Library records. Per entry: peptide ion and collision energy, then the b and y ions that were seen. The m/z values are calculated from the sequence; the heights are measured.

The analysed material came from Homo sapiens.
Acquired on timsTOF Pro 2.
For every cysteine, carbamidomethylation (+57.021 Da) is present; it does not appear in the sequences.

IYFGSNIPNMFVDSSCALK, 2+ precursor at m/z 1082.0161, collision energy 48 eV
Mz=277.155; I=361; annotation=b2
Mz=424.223; I=305; annotation=b3
Mz=481.245; I=400; annotation=b4
Mz=491.265; I=350; annotation=y4
Mz=568.277; I=133; annotation=b5
Mz=578.297; I=300; annotation=y5
Mz=665.329; I=155; annotation=y6
Mz=682.320; I=461; annotation=b6
Mz=780.356; I=316; annotation=y7
Mz=795.404; I=999; annotation=b7
Mz=879.424; I=244; annotation=y8
Mz=892.456; I=328; annotation=b8
Mz=1006.499; I=283; annotation=b9
Mz=1026.492; I=372; annotation=y9
Mz=1137.540; I=366; annotation=b10
Mz=1157.533; I=122; annotation=y10
Mz=1271.576; I=411; annotation=y11
Mz=1284.608; I=289; annotation=b11
Mz=1368.629; I=383; annotation=y12
Mz=1383.677; I=233; annotation=b12
Mz=1498.703; I=300; annotation=b13
Mz=1595.756; I=405; annotation=y14

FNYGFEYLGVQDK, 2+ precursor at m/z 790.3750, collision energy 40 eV
Mz=262.119; I=140; annotation=b2
Mz=262.140; I=331; annotation=y2
Mz=390.198; I=565; annotation=y3
Mz=425.182; I=371; annotation=b3
Mz=482.203; I=540; annotation=b4
Mz=489.267; I=231; annotation=y4
Mz=546.288; I=584; annotation=y5
Mz=629.272; I=287; annotation=b5
Mz=659.372; I=453; annotation=y6
Mz=758.314; I=234; annotation=b6
Mz=822.436; I=999; annotation=y7
Mz=921.378; I=147; annotation=b7
Mz=951.478; I=830; annotation=y8
Mz=1091.483; I=200; annotation=b9
Mz=1098.547; I=231; annotation=y9
Mz=1155.568; I=824; annotation=y10
Mz=1190.552; I=137; annotation=b10
Mz=1318.610; I=290; annotation=b11
Mz=1318.631; I=559; annotation=y11
Mz=1432.674; I=144; annotation=y12

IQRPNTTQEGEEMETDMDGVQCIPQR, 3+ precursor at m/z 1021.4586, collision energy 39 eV
Mz=400.230; I=487; annotation=y3
Mz=673.345; I=443; annotation=y5
Mz=692.329; I=634; annotation=b12²⁺
Mz=801.404; I=539; annotation=y6
Mz=811.442; I=495; annotation=b7
Mz=822.370; I=608; annotation=b14²⁺
Mz=872.894; I=860; annotation=b15²⁺
Mz=900.472; I=799; annotation=y7
Mz=930.407; I=608; annotation=b16²⁺
Mz=957.493; I=374; annotation=y8
Mz=1072.520; I=513; annotation=y9
Mz=1275.531; I=999; annotation=b22²⁺
Mz=1332.073; I=834; annotation=b23²⁺
Mz=1333.062; I=669; annotation=y23²⁺
Mz=1548.678; I=78; annotation=y13

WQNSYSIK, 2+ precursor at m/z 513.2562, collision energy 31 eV
Mz=315.145; I=706; annotation=b2
Mz=347.229; I=68; annotation=y3
Mz=429.188; I=68; annotation=b3
Mz=510.292; I=503; annotation=y4
Mz=597.324; I=871; annotation=y5
Mz=711.367; I=999; annotation=y6
Mz=766.315; I=308; annotation=b6
Mz=839.426; I=639; annotation=y7

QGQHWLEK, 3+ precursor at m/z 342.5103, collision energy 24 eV
Mz=276.155; I=645; annotation=y2
Mz=288.163; I=255; annotation=y4²⁺
Mz=389.239; I=723; annotation=y3
Mz=440.209; I=843; annotation=b7²⁺
Mz=451.205; I=531; annotation=b4
Mz=575.319; I=539; annotation=y4
Mz=637.284; I=617; annotation=b5
Mz=712.378; I=999; annotation=y5

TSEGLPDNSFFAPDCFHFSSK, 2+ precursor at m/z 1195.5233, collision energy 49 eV
Mz=488.235; I=128; annotation=b5
Mz=1027.430; I=17; annotation=y8
Mz=1124.483; I=192; annotation=y9
Mz=1195.520; I=999; annotation=y10
Mz=1195.527; I=782; annotation=b11

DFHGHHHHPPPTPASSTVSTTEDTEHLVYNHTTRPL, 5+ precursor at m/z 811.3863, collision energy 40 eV
Mz=385.256; I=310; annotation=y3
Mz=400.162; I=286; annotation=b3
Mz=486.303; I=310; annotation=y4
Mz=501.262; I=383; annotation=y8²⁺
Mz=550.796; I=387; annotation=y9²⁺
Mz=551.739; I=407; annotation=b9²⁺
Mz=587.351; I=370; annotation=y5
Mz=594.242; I=254; annotation=b5
Mz=600.266; I=133; annotation=b10²⁺
Mz=607.338; I=677; annotation=y10²⁺
Mz=675.867; I=222; annotation=y11²⁺
Mz=699.316; I=999; annotation=b12²⁺
Mz=724.410; I=177; annotation=y6
Mz=731.301; I=411; annotation=b6
Mz=783.361; I=177; annotation=b14²⁺
Mz=790.913; I=447; annotation=y13²⁺
Mz=826.877; I=282; annotation=b15²⁺
Mz=838.453; I=226; annotation=y7
Mz=848.426; I=495; annotation=y14²⁺
Mz=868.360; I=230; annotation=b7
Mz=912.947; I=532; annotation=y15²⁺
Mz=920.917; I=681; annotation=b17²⁺
Mz=963.471; I=451; annotation=y16²⁺
Mz=970.451; I=266; annotation=b18²⁺
Mz=1001.516; I=234; annotation=y8
Mz=1005.419; I=435; annotation=b8
Mz=1013.967; I=370; annotation=b19²⁺
Mz=1013.995; I=375; annotation=y17²⁺
Mz=1057.511; I=556; annotation=y18²⁺
Mz=1064.491; I=36; annotation=b20²⁺
Mz=1100.585; I=419; annotation=y9
Mz=1107.045; I=185; annotation=y19²⁺
Mz=1201.085; I=270; annotation=y21²⁺
Mz=1213.669; I=302; annotation=y10
Mz=1237.049; I=310; annotation=b23²⁺
Mz=1244.601; I=254; annotation=y22²⁺

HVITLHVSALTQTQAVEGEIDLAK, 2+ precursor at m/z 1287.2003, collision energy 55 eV
Mz=451.266; I=762; annotation=b4
Mz=564.350; I=868; annotation=b5
Mz=701.409; I=946; annotation=b6
Mz=745.409; I=131; annotation=y7
Mz=874.452; I=999; annotation=y8
Mz=1071.631; I=710; annotation=b10
Mz=1502.770; I=118; annotation=y14

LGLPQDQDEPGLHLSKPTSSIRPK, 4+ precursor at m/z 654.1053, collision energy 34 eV
Mz=443.261; I=827; annotation=y8²⁺
Mz=513.351; I=471; annotation=y4
Mz=550.825; I=763; annotation=y10²⁺
Mz=600.383; I=566; annotation=y5
Mz=607.367; I=375; annotation=y11²⁺
Mz=675.896; I=522; annotation=y12²⁺
Mz=687.415; I=662; annotation=y6
Mz=760.949; I=535; annotation=y14²⁺
Mz=788.462; I=522; annotation=y7
Mz=809.475; I=999; annotation=y15²⁺
Mz=873.997; I=350; annotation=y16²⁺
Mz=885.515; I=611; annotation=y8
Mz=995.539; I=490; annotation=y18²⁺
Mz=1013.610; I=522; annotation=y9
Mz=1053.053; I=967; annotation=y19²⁺
Mz=1100.642; I=242; annotation=y10
Mz=1117.082; I=713; annotation=y20²⁺
Mz=1165.609; I=560; annotation=y21²⁺
Mz=1213.726; I=121; annotation=y11
Mz=1263.622; I=280; annotation=b12

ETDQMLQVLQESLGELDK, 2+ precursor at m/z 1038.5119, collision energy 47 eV
Mz=375.224; I=999; annotation=y3
Mz=561.288; I=988; annotation=y5
Mz=718.308; I=510; annotation=b6
Mz=761.404; I=988; annotation=y7
Mz=846.366; I=760; annotation=b7
Mz=945.435; I=250; annotation=b8
Mz=1018.505; I=489; annotation=y9
Mz=1131.589; I=717; annotation=y10
Mz=1230.658; I=521; annotation=y11